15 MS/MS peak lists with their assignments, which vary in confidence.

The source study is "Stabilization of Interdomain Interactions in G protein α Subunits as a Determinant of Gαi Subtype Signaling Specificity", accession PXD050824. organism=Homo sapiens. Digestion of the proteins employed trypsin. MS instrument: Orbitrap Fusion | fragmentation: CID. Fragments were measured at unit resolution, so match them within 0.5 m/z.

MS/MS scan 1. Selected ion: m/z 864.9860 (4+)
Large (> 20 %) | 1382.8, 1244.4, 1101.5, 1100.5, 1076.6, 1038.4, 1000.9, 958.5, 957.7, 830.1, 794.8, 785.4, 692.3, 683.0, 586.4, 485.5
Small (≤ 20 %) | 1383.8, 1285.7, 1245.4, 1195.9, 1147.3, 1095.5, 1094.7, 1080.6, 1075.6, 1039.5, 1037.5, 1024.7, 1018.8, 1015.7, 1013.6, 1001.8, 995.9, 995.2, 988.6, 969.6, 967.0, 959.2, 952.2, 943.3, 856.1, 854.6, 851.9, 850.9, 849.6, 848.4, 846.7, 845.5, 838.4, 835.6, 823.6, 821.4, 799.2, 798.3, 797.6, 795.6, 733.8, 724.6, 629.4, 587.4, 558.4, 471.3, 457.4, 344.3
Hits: {"(+229.16)-NITAPSRPPPGLTGQK(+229.16)PPLSTWDNSPLR as its M+1 isotope": "99%"}
Mods: a TMT 6/10/11-plex tag on the N-terminus and a TMT 6/10/11-plex tag on K16
Theoretical neutral mass: 3454.9091 Da
Protein: Trinucleotide repeat-containing gene 6A protein (TNRC6A, Q8NDV7)
Stretches of unproven order: P5-R7, P10-L12, T13-K16, P18-L19, T21-D23, P26-R28
Identified fragments: 344.3 b1 | 457.4 b2 | 485.5 b7++ | 558.4 b3 | 586.4 y5 | 587.4 y5 13C | 629.4 b4 | 692.3 b16+++ or y12++ | 724.6 b17+++ | 794.8 b19+++ or b14++ | 797.6 y20+++ | 830.1 y21+++ | 943.3 y24+++ | 957.7 b23+++ | 967.0 y25+++ | 969.6 b7 | 988.6 y8 | 995.9 b24+++ | 1000.9 y26+++ | 1013.6 y16++ | 1024.7 b25+++ | 1037.5 b16++ | 1075.6 y9 | 1147.3 y19++ | 1195.9 y20++ | 1244.4 y21++ | 1285.7 y11 | 1382.8 y12 | 1383.8 y12 13C

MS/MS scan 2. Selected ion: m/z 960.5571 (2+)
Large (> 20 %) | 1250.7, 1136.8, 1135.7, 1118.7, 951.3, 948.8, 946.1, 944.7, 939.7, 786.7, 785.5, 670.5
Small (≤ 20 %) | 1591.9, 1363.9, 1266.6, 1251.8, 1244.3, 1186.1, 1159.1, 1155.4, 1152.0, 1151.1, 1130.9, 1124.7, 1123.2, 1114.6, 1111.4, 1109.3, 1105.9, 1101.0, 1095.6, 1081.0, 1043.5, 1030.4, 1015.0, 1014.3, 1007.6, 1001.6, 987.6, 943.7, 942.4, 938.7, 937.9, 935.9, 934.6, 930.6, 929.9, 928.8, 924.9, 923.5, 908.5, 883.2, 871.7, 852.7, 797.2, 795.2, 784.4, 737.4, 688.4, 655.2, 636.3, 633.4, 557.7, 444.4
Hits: {"(+229.16)-VDLLN(+0.98)QEIEFLK(+229.16)": "95%"}
Mods: a TMT 6/10/11-plex tag on the N-terminus, deamidation on N5 and a TMT 6/10/11-plex tag on K12
Theoretical neutral mass: 1919.1021 Da
Protein: Keratin, type II cytoskeletal 2 epidermal (KRT2, P35908)
Stretches of unproven order: E7-E9, F10-K12
Identified fragments: 444.4 b2 | 636.3 y3 | 670.5 b4 | 785.5 b5 | 786.7 b5 13C | 1007.6 y6 | 1118.7 y7-NH3 | 1135.7 y7 | 1136.8 y7 13C | 1250.7 y8 | 1251.8 y8 13C | 1363.9 y9 | 1591.9 y11

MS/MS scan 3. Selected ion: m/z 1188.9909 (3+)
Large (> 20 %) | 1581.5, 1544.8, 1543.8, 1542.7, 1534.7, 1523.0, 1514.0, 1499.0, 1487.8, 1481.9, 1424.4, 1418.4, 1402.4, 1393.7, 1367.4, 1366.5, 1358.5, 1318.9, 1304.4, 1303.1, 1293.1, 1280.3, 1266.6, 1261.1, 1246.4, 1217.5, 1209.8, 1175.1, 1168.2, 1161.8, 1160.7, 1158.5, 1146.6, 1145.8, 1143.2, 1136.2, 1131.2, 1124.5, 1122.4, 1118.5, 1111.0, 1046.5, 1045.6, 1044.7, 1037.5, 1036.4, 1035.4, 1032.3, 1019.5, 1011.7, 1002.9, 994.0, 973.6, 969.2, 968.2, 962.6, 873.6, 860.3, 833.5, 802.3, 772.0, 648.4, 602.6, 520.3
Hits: {"(+229.16)-LLIPERDPLEEIAESSPQTAANSAAELLK(+229.16) as its M+1 isotope": "65%", "(+229.16)-LLIPERDPLEEIAESSPQTAAN(+0.98)SAAELLK(+229.16)": "10%"}
A deamidated peptide is hard to tell from a heavier isotope of the unmodified one.
Identified fragments (best match): 602.6 y3 | 772.0 y13++ | 802.3 y5 | 860.3 b13++ | 873.6 y6 | 968.2 b15++ | 1011.7 b16++ | 1124.5 b18++ | 1145.8 y9 | 1146.6 y9 13C | 1175.1 b19++ | 1303.1 b22++ | 1481.9 b26++ | 1534.7 b11 | 1542.7 y13 | 1543.8 y13 13C

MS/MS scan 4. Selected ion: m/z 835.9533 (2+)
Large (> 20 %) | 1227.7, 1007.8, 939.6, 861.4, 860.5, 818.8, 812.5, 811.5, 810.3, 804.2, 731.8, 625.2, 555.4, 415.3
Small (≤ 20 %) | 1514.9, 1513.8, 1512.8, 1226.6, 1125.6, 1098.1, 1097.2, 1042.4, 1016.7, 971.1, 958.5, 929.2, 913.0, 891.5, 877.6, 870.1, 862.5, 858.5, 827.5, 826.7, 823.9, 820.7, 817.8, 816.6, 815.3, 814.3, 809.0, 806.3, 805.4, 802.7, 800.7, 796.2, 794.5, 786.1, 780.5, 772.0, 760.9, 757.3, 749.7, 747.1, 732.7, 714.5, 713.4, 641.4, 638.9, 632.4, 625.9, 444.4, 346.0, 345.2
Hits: {"(+229.16)-DVTSVEPPSVSPAR as its M+1 isotope": "99%"}
Mods: a TMT 6/10/11-plex tag on the N-terminus
Theoretical neutral mass: 1668.8886 Da
Protein: Low-density lipoprotein receptor-related protein 12 (LRP12, Q9Y561)
Stretches of unproven order: P7-R14
Identified fragments: 345.2 b1 | 444.4 b2 | 632.4 b4 | 713.4 y7 or b5-H2O | 810.3 y8 | 826.7 p-H2O++ | 860.5 b6 | 861.4 b6 13C | 939.6 y9 | 1125.6 y11 | 1226.6 y12

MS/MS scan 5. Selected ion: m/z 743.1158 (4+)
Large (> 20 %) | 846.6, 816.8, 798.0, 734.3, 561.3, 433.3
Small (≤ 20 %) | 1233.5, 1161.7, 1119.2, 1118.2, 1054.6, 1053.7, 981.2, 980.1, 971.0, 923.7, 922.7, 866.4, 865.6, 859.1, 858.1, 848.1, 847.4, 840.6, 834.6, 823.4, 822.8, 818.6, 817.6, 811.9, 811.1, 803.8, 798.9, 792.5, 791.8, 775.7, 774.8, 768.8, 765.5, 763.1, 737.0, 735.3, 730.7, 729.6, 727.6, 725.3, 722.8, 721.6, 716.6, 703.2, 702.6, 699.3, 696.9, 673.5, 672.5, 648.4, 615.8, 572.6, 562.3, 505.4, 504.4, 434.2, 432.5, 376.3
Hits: {"(+229.16)-EIETYHN(+0.98)LLEGGQEDFESSGAGK(+229.16)": "90%"}
Mods: a TMT 6/10/11-plex tag on the N-terminus, deamidation on N7 and a TMT 6/10/11-plex tag on K23
Theoretical neutral mass: 2968.4344 Da
Protein: Keratin, type I cytoskeletal 9 (KRT9, P35527)
Stretches of unproven order: E1-Y5, H6-L8, G12-Q13
Identified fragments: 376.3 y1 | 433.3 y2 | 434.2 y2 13C | 504.4 y3 | 505.4 y3 13C | 561.3 y4 | 562.3 y4 13C | 615.8 b8++ | 648.4 y5 | 672.5 b9++ | 737.0 b10++ | 765.5 b11++ | 858.1 b13++ | 865.6 b5 | 866.4 b5 13C | 922.7 b14++ | 980.1 b15++ | 1053.7 b16++ | 1118.2 b17++ | 1161.7 b18++

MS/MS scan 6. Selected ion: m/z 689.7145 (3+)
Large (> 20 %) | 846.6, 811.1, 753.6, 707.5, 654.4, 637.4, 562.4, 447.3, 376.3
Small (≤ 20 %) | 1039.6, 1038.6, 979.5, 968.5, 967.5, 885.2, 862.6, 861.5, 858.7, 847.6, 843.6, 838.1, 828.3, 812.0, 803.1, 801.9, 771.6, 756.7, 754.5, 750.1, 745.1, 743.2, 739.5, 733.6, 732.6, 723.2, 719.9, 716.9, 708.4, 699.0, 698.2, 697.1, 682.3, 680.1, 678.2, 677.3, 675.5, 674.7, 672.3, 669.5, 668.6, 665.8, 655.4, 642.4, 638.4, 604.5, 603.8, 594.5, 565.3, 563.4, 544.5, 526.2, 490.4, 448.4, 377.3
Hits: {"VQANLGAPDINIEGLDAK(+229.16)": "99%"}
Mods: a TMT 6/10/11-plex tag on K18
Theoretical neutral mass: 2066.1211 Da
Protein: Neuroblast differentiation-associated protein AHNAK (AHNAK, Q09666)
Stretches of unproven order: V1-A3, N4-L5, P8-I10, N11-I12
Identified fragments: 376.3 y1 | 377.3 y1 13C | 447.3 y2 | 448.4 y2 13C | 490.4 b10++ | 526.2 b5 | 562.4 y3 | 563.4 y3 13C | 565.3 b6-H2O | 603.8 b12++ | 637.4 b7-NH3 | 638.4 b7-NH3 13C | 654.4 b7 | 655.4 b7 13C | 668.6 b13++ | 675.5 y4 | 697.1 b14++ | 707.5 y11++ | 732.6 y5 | 733.6 y5 13C | 743.2 y12++ | 753.6 b15++ | 771.6 y13++ | 811.1 b16++ | 846.6 b17++ | 861.5 y6 | 862.6 y6 13C | 885.2 y15++ | 979.5 b10

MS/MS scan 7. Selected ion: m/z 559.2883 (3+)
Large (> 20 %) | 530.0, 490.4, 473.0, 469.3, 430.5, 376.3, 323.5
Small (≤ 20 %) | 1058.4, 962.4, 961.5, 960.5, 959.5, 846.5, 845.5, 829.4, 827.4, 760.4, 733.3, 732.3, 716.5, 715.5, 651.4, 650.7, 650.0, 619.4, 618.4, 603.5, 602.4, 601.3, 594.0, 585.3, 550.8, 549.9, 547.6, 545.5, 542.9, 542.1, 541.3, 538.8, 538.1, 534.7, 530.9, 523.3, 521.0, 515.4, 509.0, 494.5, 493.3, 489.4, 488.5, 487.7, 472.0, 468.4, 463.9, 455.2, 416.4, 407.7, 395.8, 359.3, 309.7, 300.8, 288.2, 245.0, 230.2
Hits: {"EVDEQMLNVQNK(+229.16)": "99%"}
Mods: a TMT 6/10/11-plex tag on K12
Theoretical neutral mass: 1674.8450 Da
Stretches of unproven order: E1-E4
Identified fragments: 309.7 y3++ | 359.3 y1-NH3 or y4++ | 376.3 y1 | 416.4 y5++ | 455.2 b4-H2O | 473.0 y6++ | 490.4 y2 | 530.0 b9++ | 594.0 b10++ | 601.3 b5 | 602.4 y8++ | 618.4 y3 | 619.4 y3 13C | 715.5 y10-H2O++ | 732.3 b6 | 733.3 b6 13C | 827.4 b7-H2O | 845.5 b7 | 846.5 b7 13C | 959.5 b8 | 960.5 b8 13C

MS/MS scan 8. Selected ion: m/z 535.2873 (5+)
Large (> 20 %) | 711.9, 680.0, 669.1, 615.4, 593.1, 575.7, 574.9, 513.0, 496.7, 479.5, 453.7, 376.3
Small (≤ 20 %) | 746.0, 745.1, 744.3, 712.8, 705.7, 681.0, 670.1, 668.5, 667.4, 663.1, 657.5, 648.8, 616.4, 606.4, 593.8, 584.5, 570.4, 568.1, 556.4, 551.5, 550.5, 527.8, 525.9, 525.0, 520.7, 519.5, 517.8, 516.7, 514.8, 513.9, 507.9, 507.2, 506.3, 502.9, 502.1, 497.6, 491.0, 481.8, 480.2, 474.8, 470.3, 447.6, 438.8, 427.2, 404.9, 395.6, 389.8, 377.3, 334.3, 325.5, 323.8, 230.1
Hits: {"(+229.16)-IIHEAGYSEEEC(+57.02)K(+229.16)QYK(+229.16) as its M+1 isotope": "99%"}
Mods: a TMT 6/10/11-plex tag on the N-terminus, carbamidomethylation on C12, a TMT 6/10/11-plex tag on K13 and a TMT 6/10/11-plex tag on K16
Theoretical neutral mass: 2670.3932 Da
Protein: Guanine nucleotide-binding protein G(i) subunit alpha-1 (GNAI1, P63096)
Stretches of unproven order: I1-Y7, S8-E9
Identified fragments: 334.3 y3++ | 376.3 y1 | 377.3 y1 13C | 507.2 b7++ | 513.0 y4++ | 593.1 y5++ | 615.4 b9++ | 657.5 y6++ | 667.4 y3 | 668.5 y3 13C | 669.1 b13+++ | 680.0 b10++ | 711.9 b14+++ | 744.3 b11++

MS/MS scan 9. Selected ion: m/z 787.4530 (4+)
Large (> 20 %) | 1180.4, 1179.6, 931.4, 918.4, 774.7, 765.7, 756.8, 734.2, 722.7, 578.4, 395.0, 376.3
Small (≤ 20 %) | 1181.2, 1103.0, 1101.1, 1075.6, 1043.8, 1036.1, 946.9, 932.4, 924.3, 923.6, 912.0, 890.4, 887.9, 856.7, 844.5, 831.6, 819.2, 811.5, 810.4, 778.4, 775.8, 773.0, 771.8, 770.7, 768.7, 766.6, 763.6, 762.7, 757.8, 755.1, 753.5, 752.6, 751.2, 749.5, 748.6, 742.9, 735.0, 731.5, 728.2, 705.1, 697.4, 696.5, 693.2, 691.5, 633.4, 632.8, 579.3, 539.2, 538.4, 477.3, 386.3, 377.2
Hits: {"(+229.16)-TGQAGSLSGSPK(+229.16)PFSPQLSAPITTK(+229.16) as its M+2 isotope": "95%"}
Mods: a TMT 6/10/11-plex tag on the N-terminus, a TMT 6/10/11-plex tag on K12 and a TMT 6/10/11-plex tag on K25
Theoretical neutral mass: 3143.7799 Da
Protein: MYND-type zinc finger-containing chromatin reader ZMYND8 (ZMYND8, Q9ULU4)
Stretches of unproven order: T1-S6, S8-S10, P11-K12, P13-F14, S15-Q17, L18-A20
Identified fragments: 376.3 y1 | 377.2 y1 13C | 395.0 y5++ | 477.3 y2 | 578.4 y3 | 579.3 y3 13C | 691.5 y4 | 731.5 b6 | 765.7 b12++ | 844.5 b7 | 887.9 b14++ | 931.4 b8 or b15++ | 1043.8 b17++ | 1075.6 b10 | 1179.6 b20++

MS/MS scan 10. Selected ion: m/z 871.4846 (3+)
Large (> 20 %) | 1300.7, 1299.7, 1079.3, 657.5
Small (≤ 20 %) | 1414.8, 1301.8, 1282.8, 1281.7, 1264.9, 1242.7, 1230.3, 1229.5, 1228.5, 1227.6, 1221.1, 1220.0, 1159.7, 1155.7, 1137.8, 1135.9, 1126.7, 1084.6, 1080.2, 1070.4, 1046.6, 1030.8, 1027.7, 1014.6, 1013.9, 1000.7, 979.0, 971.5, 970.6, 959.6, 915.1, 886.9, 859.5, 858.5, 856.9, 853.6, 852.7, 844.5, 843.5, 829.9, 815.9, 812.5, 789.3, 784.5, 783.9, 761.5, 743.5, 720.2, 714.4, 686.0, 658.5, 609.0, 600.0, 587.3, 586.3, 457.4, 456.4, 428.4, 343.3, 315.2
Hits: {"(+229.16)-LIPGSSGK(+229.16)N(+0.98)GPVSSGTGAPGSLGR": "98%"}
Mods: a TMT 6/10/11-plex tag on the N-terminus, a TMT 6/10/11-plex tag on K8 and deamidation on N9
Theoretical neutral mass: 2611.4335 Da
Protein: G protein-regulated inducer of neurite outgrowth 1 (GPRIN1, Q7Z2K8)
Stretches of unproven order: P3-K8, P11-V12, S13-A18, P19-G23
Identified fragments: 343.3 b1 | 456.4 b2 | 457.4 b2 13C | 586.3 y6 | 587.3 y6 13C | 600.0 b8++ | 657.5 y7 or b9++ | 783.9 b12++ | 1046.6 y12 | 1079.3 y22++ | 1135.9 y23++ | 1220.0 b23++ | 1242.7 y14 | 1281.7 y15-H2O | 1282.8 y15-H2O 13C | 1299.7 y15 | 1300.7 y15 13C | 1414.8 y16

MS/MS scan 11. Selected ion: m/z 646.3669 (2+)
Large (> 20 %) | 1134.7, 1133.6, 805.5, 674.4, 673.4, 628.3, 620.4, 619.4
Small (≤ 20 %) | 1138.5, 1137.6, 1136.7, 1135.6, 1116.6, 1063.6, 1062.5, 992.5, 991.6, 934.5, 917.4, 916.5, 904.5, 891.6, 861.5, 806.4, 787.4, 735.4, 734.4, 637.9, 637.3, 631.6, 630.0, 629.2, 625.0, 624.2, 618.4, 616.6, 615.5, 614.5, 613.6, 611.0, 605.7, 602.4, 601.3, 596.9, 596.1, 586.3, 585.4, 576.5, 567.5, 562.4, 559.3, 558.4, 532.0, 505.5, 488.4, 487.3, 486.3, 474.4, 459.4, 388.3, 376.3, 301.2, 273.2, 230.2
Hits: {"(+229.16)-ASVAN(+0.98)GGEK(+229.16)": "99%"}
Mods: a TMT 6/10/11-plex tag on the N-terminus, deamidation on N5 and a TMT 6/10/11-plex tag on K9
Theoretical neutral mass: 1290.7185 Da
Protein: UPF0488 protein C8orf33 (C8orf33, Q9H7E9)
Stretches of unproven order: none
Identified fragments: 273.2 a1 | 376.3 y1 | 388.3 b2 | 459.4 a3 | 487.3 b3 | 505.5 y2 | 558.4 b4 | 559.3 b4 13C | 562.4 y3 | 601.3 y4-H2O | 602.4 y4-NH3 | 619.4 y4 | 620.4 y4 13C | 637.3 p-H2O++ | 673.4 b5 | 674.4 b5 13C | 734.4 y5 | 735.4 y5 13C | 805.5 y6 | 806.4 y6 13C | 904.5 y7 | 916.5 b8 | 917.4 b8 13C | 991.6 y8 | 992.5 y8 13C

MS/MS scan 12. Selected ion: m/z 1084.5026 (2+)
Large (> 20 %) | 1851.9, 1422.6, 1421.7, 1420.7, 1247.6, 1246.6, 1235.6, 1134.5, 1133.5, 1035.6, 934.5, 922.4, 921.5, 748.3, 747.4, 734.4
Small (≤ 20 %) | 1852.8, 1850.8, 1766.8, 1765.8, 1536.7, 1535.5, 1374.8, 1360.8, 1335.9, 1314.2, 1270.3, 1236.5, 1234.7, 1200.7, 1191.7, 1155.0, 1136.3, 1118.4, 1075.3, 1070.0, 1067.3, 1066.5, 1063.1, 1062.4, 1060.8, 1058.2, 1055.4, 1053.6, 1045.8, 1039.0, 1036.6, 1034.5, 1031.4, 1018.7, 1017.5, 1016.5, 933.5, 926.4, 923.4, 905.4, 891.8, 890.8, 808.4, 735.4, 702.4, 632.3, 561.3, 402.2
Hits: {"(+229.16)-SPFADGETPDIC(+57.02)MDNIR as its M+1 isotope": "99%"}
Mods: a TMT 6/10/11-plex tag on the N-terminus and carbamidomethylation on C12
Theoretical neutral mass: 2165.9924 Da
Protein: Protein EVI2B (EVI2B, P34910)
Stretches of unproven order: P2-F3, G6-E7, P9-D10, C12-D14, N15-R17
Identified fragments: 402.2 y3 | 561.3 b3 | 632.3 b4 | 747.4 b5 | 748.3 b5 13C | 808.4 y6 | 905.4 a7 | 921.5 y7 | 922.4 y7 13C | 926.4 y16++ | 933.5 b7 | 1016.5 b8-H2O | 1017.5 b8-NH3 | 1034.5 b8 | 1075.3 p-H2O++ | 1133.5 y9 | 1234.7 y10 | 1246.6 b10 | 1420.7 y12 | 1765.8 b14 | 1850.8 y16

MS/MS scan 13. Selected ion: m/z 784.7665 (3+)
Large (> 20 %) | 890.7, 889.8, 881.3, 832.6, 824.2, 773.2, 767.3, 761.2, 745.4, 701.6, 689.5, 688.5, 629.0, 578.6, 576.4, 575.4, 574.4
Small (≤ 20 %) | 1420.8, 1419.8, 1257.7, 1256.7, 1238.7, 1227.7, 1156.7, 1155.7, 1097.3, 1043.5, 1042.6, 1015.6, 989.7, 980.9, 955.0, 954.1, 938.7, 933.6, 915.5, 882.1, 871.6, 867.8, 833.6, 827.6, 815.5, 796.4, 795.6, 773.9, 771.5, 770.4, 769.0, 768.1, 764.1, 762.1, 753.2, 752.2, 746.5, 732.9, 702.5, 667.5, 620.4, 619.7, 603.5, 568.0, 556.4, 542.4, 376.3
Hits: {"(+229.16)-QALN(+0.98)GLSQLTYTSGNPTK(+229.16)": "90%"}
Mods: a TMT 6/10/11-plex tag on the N-terminus, deamidation on N4 and a TMT 6/10/11-plex tag on K18
Theoretical neutral mass: 2351.2738 Da
Protein: Uveal autoantigen with coiled-coil domains and ankyrin repeats (UACA, Q9BZF9)
Stretches of unproven order: Q1-L3, N4-L6, S7-Q8
Identified fragments: 376.3 y1 | 542.4 b3 | 556.4 y3-H2O | 574.4 y3 | 575.4 y3 13C | 578.6 b9++ | 629.0 b10++ | 688.5 y4 | 701.6 b11-H2O++ | 745.4 y5 | 746.5 y5 13C | 761.2 b12++ | 795.6 b13-H2O++ | 815.5 y6-NH3 | 824.2 b14-H2O++ | 827.6 b6 | 832.6 y6 | 889.8 b15++ | 915.5 y7-H2O | 933.6 y7 | 938.7 b16++ | 1042.6 b8 | 1043.5 b8 13C | 1155.7 b9 | 1156.7 b9 13C | 1238.7 b10-H2O | 1256.7 b10 | 1257.7 b10 13C | 1419.8 b11 | 1420.8 b11 13C

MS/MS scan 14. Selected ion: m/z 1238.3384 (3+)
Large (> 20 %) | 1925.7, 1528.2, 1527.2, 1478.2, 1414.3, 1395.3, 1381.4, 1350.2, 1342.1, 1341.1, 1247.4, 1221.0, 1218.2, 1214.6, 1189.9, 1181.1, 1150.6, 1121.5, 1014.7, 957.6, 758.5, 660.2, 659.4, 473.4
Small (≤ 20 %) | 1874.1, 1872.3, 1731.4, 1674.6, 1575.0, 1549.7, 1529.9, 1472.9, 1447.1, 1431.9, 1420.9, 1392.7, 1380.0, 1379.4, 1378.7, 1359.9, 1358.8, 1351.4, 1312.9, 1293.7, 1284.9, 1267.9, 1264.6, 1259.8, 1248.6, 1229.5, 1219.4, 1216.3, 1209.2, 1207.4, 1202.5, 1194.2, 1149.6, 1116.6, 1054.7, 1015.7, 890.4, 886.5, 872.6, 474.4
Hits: {"(+229.16)-ASLDRPFTN(+0.98)LESAFYSIVGLSSLGAQVPDAK(+229.16)": "90%"}
Mods: a TMT 6/10/11-plex tag on the N-terminus, deamidation on N9 and a TMT 6/10/11-plex tag on K31
Theoretical neutral mass: 3711.9765 Da
Protein: Dolichyl-diphosphooligosaccharide--protein glycosyltransferase subunit 2 (RPN2, P04844)
Stretches of unproven order: A1-D4, R5-F14, Y15-V18, L20-S21, P28-K31
Identified fragments: 473.4 a3 | 659.4 y4 | 758.5 y5 | 886.5 y6 | 890.4 b14++ | 957.6 y7 | 1014.7 y8 | 1121.5 b18++ | 1150.6 b19++ | 1214.6 y10 | 1293.7 b22++ | 1350.2 b23++ | 1378.7 b24++ | 1414.3 b25++ | 1478.2 b26++ | 1528.2 b27++ | 1549.7 y27++

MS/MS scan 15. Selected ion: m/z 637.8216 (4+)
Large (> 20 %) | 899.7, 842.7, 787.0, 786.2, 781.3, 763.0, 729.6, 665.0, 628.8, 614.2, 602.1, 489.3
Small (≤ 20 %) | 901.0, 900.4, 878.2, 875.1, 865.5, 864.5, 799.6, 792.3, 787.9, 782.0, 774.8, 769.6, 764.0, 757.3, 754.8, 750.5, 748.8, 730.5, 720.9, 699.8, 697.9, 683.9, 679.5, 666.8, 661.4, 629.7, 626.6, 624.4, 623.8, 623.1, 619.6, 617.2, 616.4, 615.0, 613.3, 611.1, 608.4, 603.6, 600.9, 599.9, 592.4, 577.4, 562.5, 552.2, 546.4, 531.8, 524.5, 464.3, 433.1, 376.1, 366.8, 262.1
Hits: {"(+229.16)-SFQSANIIELLHYHQC(+57.02)DSR as its M+1 isotope": "98%"}
Mods: a TMT 6/10/11-plex tag on the N-terminus and carbamidomethylation on C16
Theoretical neutral mass: 2546.2539 Da
Protein: Protein TASOR 2 (TASOR2, Q5VWN6)
Stretches of unproven order: S1-F2, S4-A5, E9-L10, L11-D17, S18-R19
Identified fragments: 262.1 y2 | 464.3 b2 | 489.3 b7++ | 592.4 b3 | 608.4 y9++ | 661.4 b4-H2O | 665.0 y10++ or y5 | 666.8 b10++ | 729.6 y11++ | 750.5 b5 | 763.0 b17+++ | 786.2 y12++ | 842.7 y13++ | 899.7 y14++